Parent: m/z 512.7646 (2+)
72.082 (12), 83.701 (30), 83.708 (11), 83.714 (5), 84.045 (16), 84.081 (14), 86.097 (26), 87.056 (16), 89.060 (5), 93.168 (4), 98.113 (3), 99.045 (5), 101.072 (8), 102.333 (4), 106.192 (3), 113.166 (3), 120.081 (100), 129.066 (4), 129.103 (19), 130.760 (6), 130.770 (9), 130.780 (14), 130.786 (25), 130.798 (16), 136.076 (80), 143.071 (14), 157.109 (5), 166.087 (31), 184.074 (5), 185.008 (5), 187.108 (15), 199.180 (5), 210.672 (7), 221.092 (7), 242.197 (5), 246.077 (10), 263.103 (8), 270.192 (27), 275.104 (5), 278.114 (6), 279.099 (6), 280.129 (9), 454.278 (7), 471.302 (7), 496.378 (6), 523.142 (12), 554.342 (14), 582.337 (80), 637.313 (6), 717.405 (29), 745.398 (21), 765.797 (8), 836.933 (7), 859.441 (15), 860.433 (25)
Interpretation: RLPSQYNF - 99%
Mods: none
Theoretical neutral mass: 1023.5138 Da
Mass error: +0.8 ppm
Explained intensity: 59%
Bonds covered: 5 of 7
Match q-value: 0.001
Protein: Nuclear pore membrane glycoprotein 210 (NUP210, Q8TEM1)
Residues: 1232-1239
Taxon: Homo sapiens
Order taken from the database: R1-L2, P3-S4
Assigned peaks:
| m/z | ion |
|---|---|
| 166.087 | y1 |
| 280.129 | y2 |
| 270.192 | b2 |
| 454.278 | b4 |
| 582.337 | b5 |
| 745.398 | b6 |
| 859.441 | b7 |
| 263.103 | y2-NH3 |
| 242.197 | a2 |
| 554.342 | a5 |
| 717.405 | a6 |
| 278.114 | internal YN |
| 84.045 | immonium Q-NH3 |
| 86.097 | immonium L/I |
| 87.056 | immonium N |
| 101.072 | immonium Q |
| 120.081 | immonium F |
| 136.076 | immonium Y |

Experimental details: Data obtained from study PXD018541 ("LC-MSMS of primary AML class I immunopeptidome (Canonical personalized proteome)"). The origin of the sample is Homo sapiens. Sample conditions: material: leukemic blasts; clinical group: acute myeloid leukemia; extract: MHC class I peptides. No protease step here; the peptides were measured undigested. The mass spectrometer was Q Exactive HF.